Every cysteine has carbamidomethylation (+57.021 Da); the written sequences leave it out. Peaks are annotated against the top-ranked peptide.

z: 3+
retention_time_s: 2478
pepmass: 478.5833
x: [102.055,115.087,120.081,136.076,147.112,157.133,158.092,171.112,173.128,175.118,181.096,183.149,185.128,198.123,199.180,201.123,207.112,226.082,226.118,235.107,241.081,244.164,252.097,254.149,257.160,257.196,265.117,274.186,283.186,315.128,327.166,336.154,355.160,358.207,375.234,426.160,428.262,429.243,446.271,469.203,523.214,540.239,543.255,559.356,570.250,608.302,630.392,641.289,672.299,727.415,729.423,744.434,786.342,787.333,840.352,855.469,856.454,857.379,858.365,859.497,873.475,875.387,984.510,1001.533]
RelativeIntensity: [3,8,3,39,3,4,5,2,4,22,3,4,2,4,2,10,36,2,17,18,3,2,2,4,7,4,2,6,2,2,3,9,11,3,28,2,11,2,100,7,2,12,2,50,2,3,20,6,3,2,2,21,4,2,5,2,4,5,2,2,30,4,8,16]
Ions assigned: imm(E) = 102.055, imm(Y) = 136.076, internal AL-28 = 157.133, y1-17 = 158.092, internal TV-28 = 173.128, y1 = 175.118, internal AL = 185.128, internal PQ-28 = 198.123, internal TV = 201.123, a2 = 207.112, internal PQ = 226.118, b2 = 235.107, y2-17 = 257.160, internal YT = 265.117, y2 = 274.186, internal ENA = 315.128, internal TPQ = 327.166, b3 = 336.154, internal PQE = 355.160, y3-17 = 358.207, y3 = 375.234, y4-18 = 428.262, y4-17 = 429.243, y4 = 446.271, internal PQEN = 469.203, internal PQENA = 540.239, b5-18 = 543.255, y5 = 559.356, y6 = 630.392, b6-18 = 672.299, y7 = 744.434, b7-18 = 786.342, y8-18 = 855.469, y8-17 = 856.454, b8-18 = 857.379, b8-17 = 858.365, y8 = 873.475, b8 = 875.387, y9-17 = 984.510, y9 = 1001.533
Potential peptides:
  AYTPQENALATVR	confident
Modifications: none
Monoisotopic mass: 1432.7310 Da
Precursor mass error: -2.1 ppm
Matched intensity: 88%
Bond coverage: 11 of 12
Protein: Fructose-bisphosphate aldolase (P53442)
Position in protein: 243-255
Protein's organism: Schistosoma mansoni

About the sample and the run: Organism(s): Schistosoma mansoni. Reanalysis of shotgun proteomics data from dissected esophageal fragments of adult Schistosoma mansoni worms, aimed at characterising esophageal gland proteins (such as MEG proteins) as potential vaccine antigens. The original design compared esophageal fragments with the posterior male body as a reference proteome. Sample conditions: material: esophageal fragment of adult worm; time: adult, 45 days after mouse infection. Enzymatic digestion was performed using trypsin. The mass spectrometer used for acquisition was Q Exactive HF.